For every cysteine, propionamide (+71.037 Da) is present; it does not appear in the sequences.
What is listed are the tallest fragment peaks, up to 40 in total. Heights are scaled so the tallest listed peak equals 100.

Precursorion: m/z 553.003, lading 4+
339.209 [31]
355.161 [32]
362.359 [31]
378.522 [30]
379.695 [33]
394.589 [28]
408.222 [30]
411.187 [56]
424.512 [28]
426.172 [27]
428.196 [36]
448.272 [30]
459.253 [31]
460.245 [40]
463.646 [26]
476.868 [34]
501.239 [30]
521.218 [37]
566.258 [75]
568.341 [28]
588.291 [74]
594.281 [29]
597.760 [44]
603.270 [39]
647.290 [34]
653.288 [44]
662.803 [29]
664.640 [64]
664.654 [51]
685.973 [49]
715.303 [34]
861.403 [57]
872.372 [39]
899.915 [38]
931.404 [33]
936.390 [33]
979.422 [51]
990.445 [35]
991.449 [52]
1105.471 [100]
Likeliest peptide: GPPPTN(deam)GVM(ox)HVDECVEFHR
How sure: 0.40
Alternatives: GPPP(ox)TN(deam)GVMHVDECVEFHR (confidence 0.15); GP(ox)PPTN(deam)GVMHVDECVEFHR (confidence 0.10); GPP(ox)PTN(deam)GVMHVDECVEFHR (confidence 0.10)
These differ only in where the modification sits.
Peak labels for the leading candidate:
588.29  y4
861.40  y6
990.45  y7
1105.47  y8
979.42  y16^2
653.29  y16^3
411.19  int PPTN(deam)

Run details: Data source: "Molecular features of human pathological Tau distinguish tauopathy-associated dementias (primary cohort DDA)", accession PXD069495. The material is from Homo sapiens. Recorded for this sample: material: cerebral cortex; clinical group: chronic traumatic encephalopathy; extract: sarkosyl-insoluble fraction. The protease used was trypsin. Mass spectrometer: timsTOF Pro.